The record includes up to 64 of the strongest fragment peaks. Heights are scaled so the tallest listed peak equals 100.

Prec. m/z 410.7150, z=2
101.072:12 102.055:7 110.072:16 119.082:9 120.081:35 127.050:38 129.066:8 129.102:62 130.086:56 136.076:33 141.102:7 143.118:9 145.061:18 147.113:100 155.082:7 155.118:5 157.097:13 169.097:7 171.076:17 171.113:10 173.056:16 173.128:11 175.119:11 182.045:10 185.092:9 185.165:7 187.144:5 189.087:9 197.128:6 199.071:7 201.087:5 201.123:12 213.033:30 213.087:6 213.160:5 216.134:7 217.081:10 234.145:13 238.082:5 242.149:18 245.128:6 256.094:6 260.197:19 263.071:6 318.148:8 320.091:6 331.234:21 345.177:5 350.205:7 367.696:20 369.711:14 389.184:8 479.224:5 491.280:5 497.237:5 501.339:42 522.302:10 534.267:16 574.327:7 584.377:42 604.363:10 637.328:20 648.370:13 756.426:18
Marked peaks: y(1)-H2O = 129.102, y(1)-NH3 = 130.086, a(2) = 145.061, y(1) = 147.113, b(2) = 173.056, GLA internal = 242.149, b(3)-CH4SO = 256.094, y(2) = 260.197, M[Oxidation]GL internal = 318.148, b(3) = 320.091, y(3) = 331.234, M[Oxidation]GLA internal = 389.184, b(6)-CH4SO = 497.237, y(5) = 501.339, y(6)-CH4SO = 584.377, y(6) = 648.370
Leading candidate: GDM[Oxidation]GLAIK
Confidence in the match: almost certain
PTMs: oxidation on M3 | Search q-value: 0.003 | Protein match: Hydroxysteroid dehydrogenase-like protein 2 (hsdl2, Q6P5L8) | Residues: 396-403 | Taxon: Danio rerio | Stretches of unproven order: G1-D2, G4-L5

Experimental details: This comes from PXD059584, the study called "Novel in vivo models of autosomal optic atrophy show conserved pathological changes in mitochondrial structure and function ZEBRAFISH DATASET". This sample is of Danio rerio origin. Recorded for this sample: material: larval heads. Digestion enzyme: trypsin. Tandem mass spectra were obtained on Q Exactive. The software merged each recognised isotope cluster into one peak at charge 1.